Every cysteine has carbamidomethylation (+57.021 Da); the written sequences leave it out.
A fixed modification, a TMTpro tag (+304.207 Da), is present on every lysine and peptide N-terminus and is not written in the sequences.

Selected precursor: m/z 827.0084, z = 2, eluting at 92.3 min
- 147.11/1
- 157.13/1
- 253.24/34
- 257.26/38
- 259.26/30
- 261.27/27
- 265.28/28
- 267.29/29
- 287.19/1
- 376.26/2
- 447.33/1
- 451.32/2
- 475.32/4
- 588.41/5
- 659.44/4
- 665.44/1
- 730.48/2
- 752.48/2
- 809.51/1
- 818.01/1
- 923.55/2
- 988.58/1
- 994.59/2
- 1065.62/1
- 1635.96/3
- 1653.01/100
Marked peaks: 376.26 b1 | 447.33 a2 | 451.32 y1 | 475.32 b2 | 588.41 b3 | 659.44 b4 | 665.44 y3 | 730.48 b5 | 752.48 y4 | 809.51 y5 | 818.01 prec-18(2+) | 923.55 y6 | 988.58 b8 | 994.59 y7 | 1065.62 y8 | 1653.01 prec
Best match: AVLAANGSTLK
Estimated probability: 90%
Theoretical neutral mass: 1652.0118 Da
Error: -5.8 ppm
Cleavages seen: 9 of 10
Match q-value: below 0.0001
Residues whose order the peaks leave open: T9-L10

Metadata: Organism of origin: Cricetulus griseus. Proteins were subjected to digestion with trypsin. Instrument used: timsTOF Pro.